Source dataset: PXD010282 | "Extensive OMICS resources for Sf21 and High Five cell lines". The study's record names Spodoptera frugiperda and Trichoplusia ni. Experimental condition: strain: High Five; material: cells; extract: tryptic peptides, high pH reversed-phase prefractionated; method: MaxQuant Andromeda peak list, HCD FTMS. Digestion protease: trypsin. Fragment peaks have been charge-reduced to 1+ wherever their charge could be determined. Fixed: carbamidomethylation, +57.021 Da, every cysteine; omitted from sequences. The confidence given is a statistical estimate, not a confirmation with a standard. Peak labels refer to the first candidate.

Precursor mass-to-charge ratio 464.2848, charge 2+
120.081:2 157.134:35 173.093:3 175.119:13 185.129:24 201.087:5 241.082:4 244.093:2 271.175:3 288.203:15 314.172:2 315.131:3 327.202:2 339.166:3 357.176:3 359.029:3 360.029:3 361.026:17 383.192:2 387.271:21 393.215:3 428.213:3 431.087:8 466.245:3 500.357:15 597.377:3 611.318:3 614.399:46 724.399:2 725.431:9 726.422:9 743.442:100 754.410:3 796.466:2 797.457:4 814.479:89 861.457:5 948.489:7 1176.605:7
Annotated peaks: y(1) +R 175.119 | y(2) +L 288.203 | y(3) +V 387.271 | y(4) +L 500.357 | y(5) +N 614.399 | y(6) +E 743.442 | y(7) +A 814.479 | b(2) +LA 185.129 | b(3) +E 314.172 | b(4) +N 428.213 | y(2)-NH3 271.175 | y(5)-NH3 597.377 | y(6)-H2O 725.431 | y(6)-NH3 726.422 | y(7)-H2O 796.466 | y(7)-NH3 797.457 | a(2) 157.134 | internal AE-CO 173.093 | internal AE 201.087 | internal EN 244.093 | internal AEN 315.131 | internal NLV 327.202 | internal ENL-H2O 339.166 | internal ENL 357.176
First choice: LAENLVLR [99%]
Modifications: none; Monoisotopic mass: 926.5549 Da; Matched intensity: 85%; Bond coverage: 7 of 7; Source protein: Delta-1-pyrroline-5-carboxylate synthase-like (LOC113505779, A0A7E5WU82); Protein positions: 291-298; Organism: Trichoplusia ni; Measured neutral mass: 926.555 Da